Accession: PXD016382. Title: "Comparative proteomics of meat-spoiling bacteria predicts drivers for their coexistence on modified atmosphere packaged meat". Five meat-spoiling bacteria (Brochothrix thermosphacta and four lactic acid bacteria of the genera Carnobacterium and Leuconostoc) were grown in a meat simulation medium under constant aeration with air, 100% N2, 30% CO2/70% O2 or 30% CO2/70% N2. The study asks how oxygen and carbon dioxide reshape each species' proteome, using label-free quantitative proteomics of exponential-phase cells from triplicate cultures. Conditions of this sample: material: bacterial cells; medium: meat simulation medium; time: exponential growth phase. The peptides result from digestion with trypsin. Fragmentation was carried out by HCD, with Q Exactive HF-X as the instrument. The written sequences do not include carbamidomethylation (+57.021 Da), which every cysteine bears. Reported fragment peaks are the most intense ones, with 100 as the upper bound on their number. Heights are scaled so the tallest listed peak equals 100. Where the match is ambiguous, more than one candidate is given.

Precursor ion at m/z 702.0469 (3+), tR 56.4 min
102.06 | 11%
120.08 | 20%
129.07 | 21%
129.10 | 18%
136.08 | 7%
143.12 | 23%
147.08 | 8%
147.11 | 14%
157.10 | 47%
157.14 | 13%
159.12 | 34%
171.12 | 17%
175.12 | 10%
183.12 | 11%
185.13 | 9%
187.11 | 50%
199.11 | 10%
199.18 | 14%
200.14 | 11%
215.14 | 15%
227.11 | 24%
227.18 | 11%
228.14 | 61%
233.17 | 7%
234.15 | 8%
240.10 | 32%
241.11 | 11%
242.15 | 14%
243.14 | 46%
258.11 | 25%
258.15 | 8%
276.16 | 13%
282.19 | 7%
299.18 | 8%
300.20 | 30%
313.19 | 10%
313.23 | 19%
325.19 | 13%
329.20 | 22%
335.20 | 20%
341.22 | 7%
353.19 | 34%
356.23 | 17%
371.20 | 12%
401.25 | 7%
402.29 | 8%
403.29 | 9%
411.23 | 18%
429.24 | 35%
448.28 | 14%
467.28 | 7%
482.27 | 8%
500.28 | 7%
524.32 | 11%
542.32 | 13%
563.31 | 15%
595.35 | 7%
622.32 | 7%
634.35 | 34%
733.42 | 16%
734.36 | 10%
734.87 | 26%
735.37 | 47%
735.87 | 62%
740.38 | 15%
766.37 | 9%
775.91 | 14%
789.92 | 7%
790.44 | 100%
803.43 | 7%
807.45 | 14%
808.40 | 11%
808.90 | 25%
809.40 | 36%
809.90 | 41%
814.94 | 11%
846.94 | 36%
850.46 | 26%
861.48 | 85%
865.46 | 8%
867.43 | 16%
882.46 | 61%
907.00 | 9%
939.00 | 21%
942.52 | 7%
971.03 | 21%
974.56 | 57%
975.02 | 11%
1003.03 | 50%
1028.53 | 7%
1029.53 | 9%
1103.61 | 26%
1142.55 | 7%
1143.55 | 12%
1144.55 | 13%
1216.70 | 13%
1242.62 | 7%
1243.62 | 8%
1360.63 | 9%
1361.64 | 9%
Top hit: VGALANVVRDEITTM(+15.99)LEEK [near certain, 99%]
Modifications: oxidation on M15; Formula: C89H154N24O32S; Theoretical neutral mass: 2103.0882 Da; From protein: Phenylalanine--tRNA ligase alpha subunit (pheS, A0AAW8RBE6); Species: Carnobacterium divergens
Peak labels: 102.06 is imm. E, 129.10 is a2, 147.11 is y1, 157.10 is b2, 200.14 is a3, 228.14 is b3, 242.15 is int(GAL), 258.15 is y2-H2O, 276.16 is y2, 299.18 is int(LAN), 313.19 is int(NVV), 313.23 is a4, 341.22 is b4, 500.28 is y4-H2O, 740.38 is y12++, 766.37 is y6, 789.92 is y13++, 803.43 is y7-CH4SO, 814.94 is y14-CH4SO++, 846.94 is y14++, 850.46 is y15-CH4SO++, 867.43 is y7, 882.46 is y15++, 907.00 is y16-CH4SO++, 939.00 is y16++, 971.03 is y18-CH4SO++, 1003.03 is y18++
Likely also present: SVLELAGVADITSK, 2+, precursor 701.90. Ions: 187.11 is b2, 234.15 is y2, 300.20 is b3, 335.20 is y3, 429.24 is b4, 448.28 is y4, 542.32 is b5, 563.31 is y5, 634.35 is y6, 733.42 is y7, 790.44 is y8, 861.48 is y9, 1103.61 is y11, 1216.70 is y12